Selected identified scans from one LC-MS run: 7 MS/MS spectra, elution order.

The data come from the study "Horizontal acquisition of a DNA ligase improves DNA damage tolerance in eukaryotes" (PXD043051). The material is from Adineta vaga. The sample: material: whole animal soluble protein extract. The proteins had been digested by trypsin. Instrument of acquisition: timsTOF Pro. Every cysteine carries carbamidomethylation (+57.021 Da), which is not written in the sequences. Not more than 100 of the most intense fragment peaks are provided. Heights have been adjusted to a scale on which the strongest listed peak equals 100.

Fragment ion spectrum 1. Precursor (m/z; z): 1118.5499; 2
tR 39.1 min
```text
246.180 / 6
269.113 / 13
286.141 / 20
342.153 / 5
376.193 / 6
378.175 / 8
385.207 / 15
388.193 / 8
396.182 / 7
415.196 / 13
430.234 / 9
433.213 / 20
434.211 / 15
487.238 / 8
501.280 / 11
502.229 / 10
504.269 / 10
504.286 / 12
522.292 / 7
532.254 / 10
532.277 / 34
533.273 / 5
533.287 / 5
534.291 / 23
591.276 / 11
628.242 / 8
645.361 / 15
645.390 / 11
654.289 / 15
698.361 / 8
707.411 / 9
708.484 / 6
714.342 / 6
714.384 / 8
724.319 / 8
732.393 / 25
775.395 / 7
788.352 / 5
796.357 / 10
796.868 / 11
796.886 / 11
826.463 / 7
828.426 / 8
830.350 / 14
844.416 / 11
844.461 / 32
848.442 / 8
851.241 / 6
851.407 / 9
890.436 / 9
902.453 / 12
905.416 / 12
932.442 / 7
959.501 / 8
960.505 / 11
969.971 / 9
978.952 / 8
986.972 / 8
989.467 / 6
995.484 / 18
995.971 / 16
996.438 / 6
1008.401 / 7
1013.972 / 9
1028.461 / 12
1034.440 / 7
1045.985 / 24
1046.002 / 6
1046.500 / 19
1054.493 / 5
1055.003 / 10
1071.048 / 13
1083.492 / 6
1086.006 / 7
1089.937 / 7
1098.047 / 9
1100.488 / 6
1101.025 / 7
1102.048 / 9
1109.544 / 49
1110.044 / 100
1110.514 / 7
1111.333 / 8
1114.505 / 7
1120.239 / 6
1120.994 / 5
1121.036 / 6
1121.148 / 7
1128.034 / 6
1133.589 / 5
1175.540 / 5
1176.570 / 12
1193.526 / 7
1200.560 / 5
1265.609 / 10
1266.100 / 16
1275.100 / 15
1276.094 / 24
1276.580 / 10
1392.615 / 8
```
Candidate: FVEGVISNNTTDDHGKEFVK
Probability correct: 0.99
Other candidates: -
PTMs: none | Calculated monoisotopic mass: 2235.0808 Da
Fragment matches: 246.180 y2 | 522.292 y4 | 707.411 y6 | 844.461 y7 | 959.501 y8 | 796.357 y14 2+ | 902.453 y16 2+ | 995.484 y18 2+ | 376.193 b3 | 433.213 b4 | 532.277 b5 | 645.361 b6 | 732.393 b7 | 1392.615 b13 | 995.971 b18 2+ | 504.286 y4-H2O | 826.463 y7-H2O | 844.416 y15-NH3 2+ | 415.196 b4-H2O | 714.384 b7-H2O | 828.426 b8-H2O | 986.972 b18-H2O 2+ | 1109.544 prec-H2O 2+ | 1110.044 prec-NH3 2+ | 286.141 internal VEG | 385.207 internal VEGV

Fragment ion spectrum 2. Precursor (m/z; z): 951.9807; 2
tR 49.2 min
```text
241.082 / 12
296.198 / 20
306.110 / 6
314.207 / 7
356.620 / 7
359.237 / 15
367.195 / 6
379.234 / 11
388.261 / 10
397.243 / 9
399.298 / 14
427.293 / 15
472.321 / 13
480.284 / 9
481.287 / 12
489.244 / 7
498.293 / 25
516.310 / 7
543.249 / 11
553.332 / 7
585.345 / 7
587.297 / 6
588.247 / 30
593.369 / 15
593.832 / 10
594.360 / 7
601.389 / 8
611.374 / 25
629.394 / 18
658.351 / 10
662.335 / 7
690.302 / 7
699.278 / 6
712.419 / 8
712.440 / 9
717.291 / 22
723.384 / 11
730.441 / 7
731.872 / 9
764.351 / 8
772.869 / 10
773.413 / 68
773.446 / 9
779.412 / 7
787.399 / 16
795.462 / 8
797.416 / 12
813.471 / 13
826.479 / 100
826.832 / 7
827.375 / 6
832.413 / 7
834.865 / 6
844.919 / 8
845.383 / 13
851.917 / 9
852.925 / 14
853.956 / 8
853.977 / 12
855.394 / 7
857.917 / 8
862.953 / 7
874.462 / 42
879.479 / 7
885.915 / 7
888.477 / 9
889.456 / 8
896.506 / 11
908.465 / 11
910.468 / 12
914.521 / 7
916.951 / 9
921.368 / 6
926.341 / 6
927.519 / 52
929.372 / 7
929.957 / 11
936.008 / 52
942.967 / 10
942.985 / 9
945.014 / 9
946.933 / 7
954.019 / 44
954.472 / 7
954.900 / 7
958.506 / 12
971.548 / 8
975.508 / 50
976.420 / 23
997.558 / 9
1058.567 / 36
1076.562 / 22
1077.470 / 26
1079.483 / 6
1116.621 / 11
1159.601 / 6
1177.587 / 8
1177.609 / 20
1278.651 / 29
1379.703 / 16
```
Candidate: SLEEEEKMTPEQLAIR
Probability correct: 0.99
Other candidates: -
PTMs: none | Calculated monoisotopic mass: 1901.9404 Da
Fragment matches: 359.237 y3 | 472.321 y4 | 826.479 y7 | 927.519 y8 | 1058.567 y9 | 593.832 y10 2+ | 658.351 y11 2+ | 787.399 y13 2+ | 851.917 y14 2+ | 908.465 y15 2+ | 588.247 b5 | 717.291 b6 | 845.383 b7 | 976.420 b8 | 1077.470 b9 | 772.869 b13 2+ | 699.278 b6-H2O | 827.375 b7-H2O | 764.351 b13-NH3 2+ | 942.967 prec-H2O 2+

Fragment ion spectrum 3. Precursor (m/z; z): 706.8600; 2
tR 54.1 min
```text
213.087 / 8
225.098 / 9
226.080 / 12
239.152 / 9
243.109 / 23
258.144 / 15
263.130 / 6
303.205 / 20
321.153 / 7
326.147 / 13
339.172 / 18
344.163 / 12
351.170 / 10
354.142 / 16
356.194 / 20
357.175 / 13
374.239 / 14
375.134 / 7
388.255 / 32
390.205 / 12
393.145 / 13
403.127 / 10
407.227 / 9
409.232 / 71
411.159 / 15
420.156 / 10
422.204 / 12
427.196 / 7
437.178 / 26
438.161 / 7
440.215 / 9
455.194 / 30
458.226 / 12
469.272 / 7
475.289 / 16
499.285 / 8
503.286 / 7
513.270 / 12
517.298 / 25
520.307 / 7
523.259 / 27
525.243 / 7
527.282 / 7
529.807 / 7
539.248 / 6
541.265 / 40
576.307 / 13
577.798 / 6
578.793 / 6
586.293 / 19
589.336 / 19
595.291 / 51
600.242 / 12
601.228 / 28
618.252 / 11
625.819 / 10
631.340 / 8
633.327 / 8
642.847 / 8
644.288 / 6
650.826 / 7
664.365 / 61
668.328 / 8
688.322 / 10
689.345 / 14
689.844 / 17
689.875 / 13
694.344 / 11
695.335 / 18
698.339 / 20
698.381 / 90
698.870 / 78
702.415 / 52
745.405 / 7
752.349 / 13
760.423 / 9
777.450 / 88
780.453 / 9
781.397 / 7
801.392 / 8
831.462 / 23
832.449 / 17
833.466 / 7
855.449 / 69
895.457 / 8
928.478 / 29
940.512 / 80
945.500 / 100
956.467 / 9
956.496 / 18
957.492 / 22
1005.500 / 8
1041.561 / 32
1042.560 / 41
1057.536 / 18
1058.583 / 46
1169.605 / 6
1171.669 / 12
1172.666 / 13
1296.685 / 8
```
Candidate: ENQTYLFELQK
Probability correct: 0.99
Other candidates: -
PTMs: none | Calculated monoisotopic mass: 1411.6983 Da
Fragment matches: 388.255 y3 | 517.298 y4 | 664.365 y5 | 777.450 y6 | 940.512 y7 | 1041.561 y8 | 258.144 y2-NH3 | 499.285 y4-H2O | 760.423 y6-NH3 | 576.307 y9-H2O 2+ | 633.327 y10-H2O 2+ | 226.080 b2-H2O | 354.142 b3-H2O | 618.252 b5-H2O | 698.339 prec-NH3 2+ | 503.286 internal LFEL | 1042.560 y8 13C

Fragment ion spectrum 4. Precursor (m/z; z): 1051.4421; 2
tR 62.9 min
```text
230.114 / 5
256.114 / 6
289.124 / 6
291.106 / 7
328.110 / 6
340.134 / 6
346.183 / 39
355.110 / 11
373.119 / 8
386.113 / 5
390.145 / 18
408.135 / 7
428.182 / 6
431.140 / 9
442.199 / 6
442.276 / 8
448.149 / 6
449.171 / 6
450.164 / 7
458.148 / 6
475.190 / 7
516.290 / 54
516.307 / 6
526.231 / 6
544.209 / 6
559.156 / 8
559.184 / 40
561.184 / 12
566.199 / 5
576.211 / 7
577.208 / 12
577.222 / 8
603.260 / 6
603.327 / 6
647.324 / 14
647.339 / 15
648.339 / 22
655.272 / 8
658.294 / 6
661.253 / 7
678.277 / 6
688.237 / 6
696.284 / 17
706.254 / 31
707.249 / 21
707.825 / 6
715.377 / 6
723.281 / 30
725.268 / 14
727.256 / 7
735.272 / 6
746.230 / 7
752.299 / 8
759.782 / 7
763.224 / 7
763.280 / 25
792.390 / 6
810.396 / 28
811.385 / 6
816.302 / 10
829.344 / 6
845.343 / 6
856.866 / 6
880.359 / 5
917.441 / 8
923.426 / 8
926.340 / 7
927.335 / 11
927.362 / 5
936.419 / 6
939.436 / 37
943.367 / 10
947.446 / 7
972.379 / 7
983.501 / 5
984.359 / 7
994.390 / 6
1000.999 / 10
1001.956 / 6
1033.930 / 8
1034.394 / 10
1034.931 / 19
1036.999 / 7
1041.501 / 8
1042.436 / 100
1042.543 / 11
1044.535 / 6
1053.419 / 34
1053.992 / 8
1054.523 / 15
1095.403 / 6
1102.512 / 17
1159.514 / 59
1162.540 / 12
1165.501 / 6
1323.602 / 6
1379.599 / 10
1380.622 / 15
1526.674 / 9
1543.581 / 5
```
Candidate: QCTGEFGYGYEYMGLNGR
Probability correct: 0.99
Other candidates: -
PTMs: only the fixed ones | Calculated monoisotopic mass: 2100.8670 Da
Fragment matches: 346.183 y3 | 516.290 y5 | 647.324 y6 | 810.396 y7 | 939.436 y8 | 1102.512 y9 | 1159.514 y10 | 1379.599 y12 | 1526.674 y13 | 856.866 y15 2+ | 390.145 b3 | 576.211 b5 | 723.281 b6 | 943.367 b8 | 373.119 b3-NH3 | 559.184 b5-NH3 | 706.254 b6-NH3 | 763.280 b7-NH3 | 926.340 b8-NH3 | 1042.436 prec-H2O 2+ | 448.149 internal CTGE

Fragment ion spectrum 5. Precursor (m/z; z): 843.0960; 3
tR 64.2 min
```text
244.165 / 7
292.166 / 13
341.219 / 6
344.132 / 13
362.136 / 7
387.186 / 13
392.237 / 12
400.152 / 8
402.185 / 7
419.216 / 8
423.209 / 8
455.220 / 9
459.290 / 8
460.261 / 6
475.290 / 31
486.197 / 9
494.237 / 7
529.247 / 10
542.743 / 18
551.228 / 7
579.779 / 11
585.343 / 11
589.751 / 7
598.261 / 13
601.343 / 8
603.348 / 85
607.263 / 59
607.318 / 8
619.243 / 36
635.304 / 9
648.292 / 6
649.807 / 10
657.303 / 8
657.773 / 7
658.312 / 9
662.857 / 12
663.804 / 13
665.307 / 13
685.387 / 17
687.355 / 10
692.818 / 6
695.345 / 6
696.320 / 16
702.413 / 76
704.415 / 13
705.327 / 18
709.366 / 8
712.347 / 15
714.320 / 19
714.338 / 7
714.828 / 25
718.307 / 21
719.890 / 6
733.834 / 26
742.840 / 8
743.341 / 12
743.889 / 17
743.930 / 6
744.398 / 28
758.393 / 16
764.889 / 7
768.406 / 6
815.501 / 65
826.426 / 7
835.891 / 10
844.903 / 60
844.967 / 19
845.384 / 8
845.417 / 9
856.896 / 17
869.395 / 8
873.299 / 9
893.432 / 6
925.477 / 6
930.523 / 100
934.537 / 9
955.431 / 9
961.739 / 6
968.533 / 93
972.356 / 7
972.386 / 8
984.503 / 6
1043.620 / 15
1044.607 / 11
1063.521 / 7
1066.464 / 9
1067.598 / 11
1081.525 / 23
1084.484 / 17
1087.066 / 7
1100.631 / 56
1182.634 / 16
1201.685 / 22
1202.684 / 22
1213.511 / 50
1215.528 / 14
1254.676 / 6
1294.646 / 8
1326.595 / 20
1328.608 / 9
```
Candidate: LQVEHTCSEEITGIDIVQSQIK
Probability correct: 0.99
Other candidates: -
PTMs: only the fixed ones | Calculated monoisotopic mass: 2526.2636 Da
Fragment matches: 475.290 y4 | 603.348 y5 | 702.413 y6 | 815.501 y7 | 930.523 y8 | 1043.620 y9 | 1100.631 y10 | 1201.685 y11 | 601.343 y11 2+ | 341.219 b3 | 607.318 b5 | 955.431 b8 | 1084.484 b9 | 542.743 b9 2+ | 1213.511 b10 | 607.263 b10 2+ | 1326.595 b11 | 663.804 b11 2+ | 714.320 b12 2+ | 742.840 b13 2+ | 856.896 b15 2+ | 585.343 y5-H2O | 685.387 y6-NH3 | 1066.464 b9-H2O | 598.261 b10-H2O 2+ | 705.327 b12-H2O 2+ | 733.834 b13-H2O 2+ | 387.186 internal TGID | 494.237 internal QVEH | 714.828 b12 2+ 13C | 743.341 b13 2+ 13C | 1202.684 y11 13C

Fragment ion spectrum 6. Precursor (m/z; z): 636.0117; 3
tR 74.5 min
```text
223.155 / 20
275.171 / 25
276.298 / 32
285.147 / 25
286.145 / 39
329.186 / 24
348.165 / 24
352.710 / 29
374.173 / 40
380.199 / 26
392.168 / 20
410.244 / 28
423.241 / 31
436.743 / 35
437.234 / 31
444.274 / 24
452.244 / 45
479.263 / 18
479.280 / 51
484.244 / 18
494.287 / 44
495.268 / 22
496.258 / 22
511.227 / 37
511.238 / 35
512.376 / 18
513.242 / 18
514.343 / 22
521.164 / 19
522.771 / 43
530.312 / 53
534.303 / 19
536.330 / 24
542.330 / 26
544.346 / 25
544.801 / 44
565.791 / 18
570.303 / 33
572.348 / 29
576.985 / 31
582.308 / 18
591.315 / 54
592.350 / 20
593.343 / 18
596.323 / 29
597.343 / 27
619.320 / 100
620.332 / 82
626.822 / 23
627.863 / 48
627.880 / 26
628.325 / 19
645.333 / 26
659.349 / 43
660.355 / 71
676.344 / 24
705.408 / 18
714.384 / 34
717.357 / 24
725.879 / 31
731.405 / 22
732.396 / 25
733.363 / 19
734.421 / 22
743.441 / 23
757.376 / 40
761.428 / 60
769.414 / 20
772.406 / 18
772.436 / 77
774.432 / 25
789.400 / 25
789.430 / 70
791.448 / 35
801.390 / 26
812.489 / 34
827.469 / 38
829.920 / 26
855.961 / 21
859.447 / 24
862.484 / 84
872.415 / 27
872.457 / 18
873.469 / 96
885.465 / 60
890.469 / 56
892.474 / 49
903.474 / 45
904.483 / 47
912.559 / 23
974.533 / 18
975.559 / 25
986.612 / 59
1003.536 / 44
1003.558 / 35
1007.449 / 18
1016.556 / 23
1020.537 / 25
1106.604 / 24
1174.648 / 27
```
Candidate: YRELGLGTLMLEHVFK
Probability correct: 0.99
Other candidates: -
PTMs: none | Calculated monoisotopic mass: 1905.0182 Da
Fragment matches: 530.312 y4 | 659.349 y5 | 772.436 y6 | 903.474 y7 | 452.244 y7 2+ | 1016.556 y8 | 1174.648 y10 | 619.320 b5 | 732.396 b6 | 789.430 b7 | 890.469 b8 | 1003.558 b9 | 885.465 y7-H2O | 714.384 b6-H2O | 772.406 b7-NH3 | 872.457 b8-H2O | 436.743 b8-H2O 2+ | 437.234 b8-NH3 2+ | 761.428 a7 | 862.484 a8 | 975.559 a9 | 374.173 internal MLE | 479.263 internal LEHV | 513.242 internal EHVF | 904.483 y7 13C

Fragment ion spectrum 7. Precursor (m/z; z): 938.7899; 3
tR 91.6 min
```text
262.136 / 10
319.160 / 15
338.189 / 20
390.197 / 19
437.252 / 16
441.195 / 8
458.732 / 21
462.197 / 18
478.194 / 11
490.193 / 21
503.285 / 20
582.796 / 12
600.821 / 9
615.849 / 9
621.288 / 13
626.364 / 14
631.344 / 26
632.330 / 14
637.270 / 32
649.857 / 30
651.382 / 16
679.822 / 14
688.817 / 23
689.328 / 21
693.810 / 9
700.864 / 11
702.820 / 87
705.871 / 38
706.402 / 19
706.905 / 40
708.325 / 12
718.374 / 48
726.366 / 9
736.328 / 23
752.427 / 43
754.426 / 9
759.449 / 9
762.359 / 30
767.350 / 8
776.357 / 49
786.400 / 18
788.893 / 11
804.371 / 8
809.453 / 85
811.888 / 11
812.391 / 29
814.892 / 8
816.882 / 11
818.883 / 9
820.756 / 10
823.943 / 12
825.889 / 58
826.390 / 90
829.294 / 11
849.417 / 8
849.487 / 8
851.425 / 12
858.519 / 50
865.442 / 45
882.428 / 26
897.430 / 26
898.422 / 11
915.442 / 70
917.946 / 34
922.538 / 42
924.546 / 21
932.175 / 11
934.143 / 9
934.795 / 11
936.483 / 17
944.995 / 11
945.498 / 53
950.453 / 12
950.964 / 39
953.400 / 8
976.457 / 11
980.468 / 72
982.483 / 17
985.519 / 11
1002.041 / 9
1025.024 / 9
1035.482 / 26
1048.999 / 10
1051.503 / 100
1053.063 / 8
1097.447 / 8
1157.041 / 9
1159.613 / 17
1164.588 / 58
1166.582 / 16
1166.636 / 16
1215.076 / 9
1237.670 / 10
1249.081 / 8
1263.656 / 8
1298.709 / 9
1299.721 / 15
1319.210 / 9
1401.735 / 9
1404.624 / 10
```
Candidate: ECGMKPVVPDGGYFILADFSQIAGDK
Probability correct: 0.90
Other candidates: -
PTMs: only the fixed ones | Calculated monoisotopic mass: 2813.3404 Da
Fragment matches: 262.136 y2 | 319.160 y3 | 390.197 y4 | 503.285 y5 | 631.344 y6 | 718.374 y7 | 865.442 y8 | 980.468 y9 | 1051.503 y10 | 1164.588 y11 | 582.796 y11 2+ | 851.425 y16 2+ | 825.889 b15 2+ | 882.428 b16 2+ | 917.946 b17 2+ | 1048.999 b19 2+ | 816.882 b15-H2O 2+ | 478.194 internal DFSQ | 490.193 internal PDGGY | 826.390 b15 2+ 13C